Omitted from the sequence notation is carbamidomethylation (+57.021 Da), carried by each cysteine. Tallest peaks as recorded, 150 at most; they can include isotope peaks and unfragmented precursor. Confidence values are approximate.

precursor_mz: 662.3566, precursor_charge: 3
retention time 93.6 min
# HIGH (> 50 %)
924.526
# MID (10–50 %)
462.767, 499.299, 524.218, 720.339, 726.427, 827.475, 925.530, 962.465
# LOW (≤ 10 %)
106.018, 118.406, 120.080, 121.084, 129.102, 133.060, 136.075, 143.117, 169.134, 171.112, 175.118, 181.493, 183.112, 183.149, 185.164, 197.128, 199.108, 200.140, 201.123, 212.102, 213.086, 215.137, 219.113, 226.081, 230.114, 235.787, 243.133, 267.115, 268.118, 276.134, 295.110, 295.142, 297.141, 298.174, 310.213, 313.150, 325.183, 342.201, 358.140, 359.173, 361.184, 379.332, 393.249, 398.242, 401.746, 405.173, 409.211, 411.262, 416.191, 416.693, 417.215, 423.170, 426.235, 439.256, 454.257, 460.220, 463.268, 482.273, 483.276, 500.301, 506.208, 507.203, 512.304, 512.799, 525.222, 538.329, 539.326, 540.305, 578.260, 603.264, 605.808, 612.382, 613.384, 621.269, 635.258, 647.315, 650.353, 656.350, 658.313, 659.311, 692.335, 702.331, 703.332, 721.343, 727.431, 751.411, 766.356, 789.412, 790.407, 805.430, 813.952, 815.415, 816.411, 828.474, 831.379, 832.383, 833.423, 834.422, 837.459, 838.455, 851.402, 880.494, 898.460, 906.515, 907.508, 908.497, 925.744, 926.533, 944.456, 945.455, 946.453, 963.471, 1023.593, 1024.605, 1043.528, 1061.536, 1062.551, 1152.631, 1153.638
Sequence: M[Oxidation]FQTPVIEVPTNLPNIR - 99%
Mods: oxidation on M1
Molecular formula: C89H145N23O26S
Bond coverage: 13 of 16
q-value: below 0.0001
Protein: Protein translocase subunit SecA (KIW84_052581, A0A9D5AFF7)
Position in protein: 495-511
Taxon: Pisum sativum
Neutral mass: 1984.048 Da
Fragment matches:
m/z 120.080: Imm-F
m/z 121.084: Imm-F 13C
m/z 169.134: int. PV-CO
m/z 171.112: int. TP-CO
m/z 175.118: y1+
m/z 197.128: int. PV
m/z 199.108: int. TP
m/z 212.102: int. PN
m/z 215.137: int. IE-CO
m/z 230.114: int. QT
m/z 243.133: int. IE
m/z 267.115: a2+
m/z 268.118: a2+ 13C
m/z 276.134: int. FQ
m/z 295.110: b2+
m/z 295.142: int. PTN-H2O
m/z 298.174: int. TPV
m/z 310.213: int. PVI
m/z 313.150: int. PTN
m/z 342.201: int. VIE
m/z 359.173: b3-CH4SO+
m/z 411.262: int. TPVI
m/z 423.170: b3+
m/z 426.235: int. QTPV
m/z 439.256: int. PVIE
m/z 454.257: y8-NH3++
m/z 460.220: b4-CH4SO+
m/z 462.767: y8++
m/z 463.268: y8++ 13C
m/z 482.273: y4-NH3+
m/z 483.276: y4-NH3+ 13C
m/z 499.299: y4+
m/z 500.301: y4+ 13C
m/z 506.208: b4-H2O+
m/z 512.304: y9++
m/z 524.218: b4+
m/z 525.222: b4+ 13C
m/z 603.264: b5-H2O+
m/z 612.382: y5+
m/z 613.384: y5+ 13C
m/z 621.269: b5+
m/z 656.350: precursor-H2O+++
m/z 702.331: b6-H2O+
m/z 703.332: b6-H2O+ 13C
m/z 720.339: b6+
m/z 721.343: b6+ 13C
m/z 726.427: y6+
m/z 727.431: y6+ 13C
m/z 805.430: a7+
m/z 815.415: b7-H2O+
m/z 816.411: b7-H2O+ 13C
m/z 827.475: y7+
m/z 828.474: y7+ 13C
m/z 833.423: b7+
m/z 834.422: b7+ 13C
m/z 837.459: y15-NH3++
m/z 906.515: y8-H2O+
m/z 907.508: y8-NH3+
m/z 924.526: y8+
m/z 925.530: y8+ 13C
m/z 926.533: y8+ 13C2
m/z 944.456: b8-H2O+
m/z 945.455: b8-H2O+ 13C
m/z 946.453: b8-H2O+ 13C2
m/z 962.465: b8+
m/z 963.471: b8+ 13C
m/z 1023.593: y9+
m/z 1024.605: y9+ 13C
m/z 1043.528: b9-H2O+
m/z 1061.536: b9+
m/z 1152.631: y10+
m/z 1153.638: y10+ 13C

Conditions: The sample under study is from Lathyrus oleraceus. Conditions of this sample: material: chloroplast membrane fraction; extract: sucrose gradient membrane fraction, in-gel tryptic digest. Digestion: trypsin. Measurements were performed with Orbitrap Eclipse as the instrument.